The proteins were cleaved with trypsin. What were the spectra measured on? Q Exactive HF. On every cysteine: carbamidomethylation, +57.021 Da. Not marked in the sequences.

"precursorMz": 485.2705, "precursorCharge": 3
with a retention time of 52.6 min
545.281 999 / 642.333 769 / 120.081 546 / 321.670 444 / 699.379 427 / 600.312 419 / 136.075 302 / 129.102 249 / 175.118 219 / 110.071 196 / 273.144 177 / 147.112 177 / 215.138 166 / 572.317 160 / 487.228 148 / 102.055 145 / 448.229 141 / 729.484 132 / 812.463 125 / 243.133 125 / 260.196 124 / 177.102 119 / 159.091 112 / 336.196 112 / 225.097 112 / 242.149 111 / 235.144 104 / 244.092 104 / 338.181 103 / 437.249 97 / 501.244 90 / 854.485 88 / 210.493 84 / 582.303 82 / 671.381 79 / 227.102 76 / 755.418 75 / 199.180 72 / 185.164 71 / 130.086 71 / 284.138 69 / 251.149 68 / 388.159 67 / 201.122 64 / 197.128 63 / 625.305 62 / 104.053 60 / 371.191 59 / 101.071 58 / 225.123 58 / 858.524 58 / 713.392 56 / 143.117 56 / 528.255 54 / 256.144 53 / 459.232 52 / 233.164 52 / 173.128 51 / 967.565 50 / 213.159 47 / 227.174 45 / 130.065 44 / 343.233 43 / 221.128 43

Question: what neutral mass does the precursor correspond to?
1452.790 Da, found by subtracting 1.00728 from the m/z and multiplying the difference by 3.

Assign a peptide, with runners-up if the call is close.
1. VYSHLVIPPWSR (confidence 99%)

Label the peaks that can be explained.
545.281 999 y4 / 642.333 769 y5 / 120.081 546 ? / 321.670 444 y5++ / 699.379 427 b6 / 600.312 419 b5 / 136.075 302 imm. Y / 129.102 249 ? / 175.118 219 y1 / 110.071 196 imm. H / 273.144 177 y4++ / 147.112 177 ? / 215.138 166 ? / 572.317 160 a5 / 487.228 148 b4 / 102.055 145 ? / 448.229 141 y3 / 729.484 132 ? / 812.463 125 b7 / 243.133 125 ? / 260.196 124 ? / 177.102 119 ? / 159.091 112 imm. W / 336.196 112 ? / 225.097 112 int SH / 242.149 111 ? / 235.144 104 a2 / 244.092 104 ? / 338.181 103 int SHL / 437.249 97 int SHLV / 501.244 90 int YSHL / 854.485 88 y7 / 210.493 84 ? / 582.303 82 b5-H2O / 671.381 79 a6 / 227.102 76 ? / 755.418 75 y6 / 199.180 72 ? / 185.164 71 int LV-CO / 130.086 71 ? / 284.138 69 int PW / 251.149 68 int HL / 388.159 67 int YSH / 201.122 64 ? / 197.128 63 ? / 625.305 62 y5-NH3 / 104.053 60 ? / 371.191 59 ? / 101.071 58 ? / 225.123 58 ? / 858.524 58 ? / 713.392 56 ? / 143.117 56 ? / 528.255 54 y4-NH3 / 256.144 53 int PW-CO / 459.232 52 a4 / 233.164 52 ? / 173.128 51 ? / 967.565 50 y8 / 213.159 47 int LV / 227.174 45 ? / 130.065 44 ? / 343.233 43 ? / 221.128 43 ?

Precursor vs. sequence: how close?
Calc. m/z 485.2699, error +1.3 ppm.

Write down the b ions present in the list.
b4, b5, b6 and b7.

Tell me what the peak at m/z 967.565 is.
m/z 967.565 represents y8, namely the last 8 residues (LVIPPWSR), charge 1+.

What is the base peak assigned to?
That's y4 at m/z 545.281, in other words the last 4 residues (PWSR), charge 1+.